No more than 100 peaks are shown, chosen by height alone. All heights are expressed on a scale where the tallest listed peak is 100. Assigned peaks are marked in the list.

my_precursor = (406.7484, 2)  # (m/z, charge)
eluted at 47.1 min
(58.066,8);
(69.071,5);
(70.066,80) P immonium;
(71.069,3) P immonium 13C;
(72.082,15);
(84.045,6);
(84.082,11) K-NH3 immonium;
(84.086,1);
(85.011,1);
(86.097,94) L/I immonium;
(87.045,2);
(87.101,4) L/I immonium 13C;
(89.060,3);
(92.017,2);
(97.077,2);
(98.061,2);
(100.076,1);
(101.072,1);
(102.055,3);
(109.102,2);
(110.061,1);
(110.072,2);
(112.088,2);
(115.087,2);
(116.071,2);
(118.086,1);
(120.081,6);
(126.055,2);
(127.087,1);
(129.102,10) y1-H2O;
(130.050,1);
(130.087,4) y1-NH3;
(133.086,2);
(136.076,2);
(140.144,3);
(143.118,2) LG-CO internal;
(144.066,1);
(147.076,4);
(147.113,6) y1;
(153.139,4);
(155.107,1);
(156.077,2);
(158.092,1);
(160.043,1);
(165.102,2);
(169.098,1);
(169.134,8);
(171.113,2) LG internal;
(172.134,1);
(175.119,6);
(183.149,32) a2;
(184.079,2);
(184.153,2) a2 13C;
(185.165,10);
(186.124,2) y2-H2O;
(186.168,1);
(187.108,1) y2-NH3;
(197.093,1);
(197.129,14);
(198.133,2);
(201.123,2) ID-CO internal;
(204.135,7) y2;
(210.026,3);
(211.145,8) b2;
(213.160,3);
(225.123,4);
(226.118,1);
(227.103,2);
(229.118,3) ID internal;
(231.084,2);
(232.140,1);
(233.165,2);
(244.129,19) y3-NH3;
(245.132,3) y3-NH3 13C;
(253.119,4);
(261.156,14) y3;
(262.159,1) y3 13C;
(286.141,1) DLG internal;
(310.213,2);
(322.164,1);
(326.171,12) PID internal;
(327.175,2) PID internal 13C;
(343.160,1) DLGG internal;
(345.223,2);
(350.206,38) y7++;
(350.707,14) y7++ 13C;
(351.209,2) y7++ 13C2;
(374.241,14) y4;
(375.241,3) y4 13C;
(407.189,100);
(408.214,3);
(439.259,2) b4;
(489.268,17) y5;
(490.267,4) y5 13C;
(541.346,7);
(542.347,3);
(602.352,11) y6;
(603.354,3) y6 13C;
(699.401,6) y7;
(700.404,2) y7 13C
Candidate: IPIDLGGK
Probability: 99%
Alternatives: -
Mods: none; Elemental formula: C37H65N9O11; Error: +2.3 ppm; Explained intensity: 60%; Source protein: Carboxylic ester hydrolase (MSMEG_3667, A0QYI2); Neutral mass: 811.482 Da

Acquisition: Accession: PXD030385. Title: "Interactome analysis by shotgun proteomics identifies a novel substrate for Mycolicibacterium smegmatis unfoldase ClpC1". The origin of the sample is Mycolicibacterium smegmatis MC2 155. Recorded for this sample: strain: MC2155; treatment: anti-FLAG co-immunoprecipitation. Digest: trypsin. Acquisition instrument: Q Exactive.